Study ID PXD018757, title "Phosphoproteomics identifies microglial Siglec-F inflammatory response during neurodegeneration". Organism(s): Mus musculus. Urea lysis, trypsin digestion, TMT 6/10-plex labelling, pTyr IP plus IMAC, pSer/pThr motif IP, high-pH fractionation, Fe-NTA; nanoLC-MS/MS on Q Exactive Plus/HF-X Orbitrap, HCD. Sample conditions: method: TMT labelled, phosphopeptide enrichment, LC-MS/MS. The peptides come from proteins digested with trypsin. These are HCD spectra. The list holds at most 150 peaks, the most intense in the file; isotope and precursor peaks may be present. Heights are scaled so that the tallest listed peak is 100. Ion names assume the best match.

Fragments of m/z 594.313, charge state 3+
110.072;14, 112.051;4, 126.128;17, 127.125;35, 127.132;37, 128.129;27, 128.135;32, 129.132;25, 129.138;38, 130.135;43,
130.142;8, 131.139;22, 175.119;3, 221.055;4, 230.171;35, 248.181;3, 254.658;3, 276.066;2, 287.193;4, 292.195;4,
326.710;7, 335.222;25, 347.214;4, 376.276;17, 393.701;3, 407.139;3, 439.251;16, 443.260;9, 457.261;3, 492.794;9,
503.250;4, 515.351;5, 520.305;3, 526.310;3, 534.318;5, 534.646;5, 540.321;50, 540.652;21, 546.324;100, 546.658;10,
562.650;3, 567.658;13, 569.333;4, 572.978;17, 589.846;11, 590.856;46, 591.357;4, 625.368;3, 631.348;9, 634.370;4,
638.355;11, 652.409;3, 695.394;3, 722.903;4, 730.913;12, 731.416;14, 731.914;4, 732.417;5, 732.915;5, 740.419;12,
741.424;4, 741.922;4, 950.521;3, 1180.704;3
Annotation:
| m/z | ion |
|---|---|
| 376.276 | y1 +K(+229.16) |
| 335.222 | y3²⁺ +HR |
| 443.260 | y5²⁺ +SE |
| 492.794 | y6²⁺ +V |
| 1180.704 | y8 +PV |
| 590.856 | y8²⁺ |
| 287.193 | b1 +(+229.16)-G |
| 515.351 | y2-NH3 |
| 652.409 | y3-NH3 |
| 326.710 | y3-NH3²⁺ |
| 625.368 | y9-H3PO4²⁺ |
| 503.250 | b3-H3PO4 |
| 572.978 | prec-CH4SO³⁺ |
| 110.072 | Imm-H |
| 230.171 | cleaved tag |
| 126.128 | reporter ion |
| 127.125 | reporter ion |
| 127.132 | reporter ion |
| 128.129 | reporter ion |
| 128.135 | reporter ion |
| 129.132 | reporter ion |
| 129.138 | reporter ion |
| 130.135 | reporter ion |
| 130.142 | reporter ion |
| 131.139 | reporter ion |
| 591.357 | y8²⁺ M+1 |
Suggested sequence: (+229.16)-GM(+15.99)S(+79.97)PVVSEHRK(+229.16)
Chance of being right: 99%
Alternative assignments: none
Mods: a TMT 6/10/11-plex tag on the N-terminus, oxidation on M2, phosphorylation on S3 and a TMT 6/10/11-plex tag on K11 | Molecular formula: C67[13C]8H128N19[15N]2O24PS | Theoretical neutral mass: 1779.9109 Da | Matched intensity: 57% | Bond coverage: 6 of 10 | Protein's organism: Mus musculus | Measured neutral mass: 1779.917 Da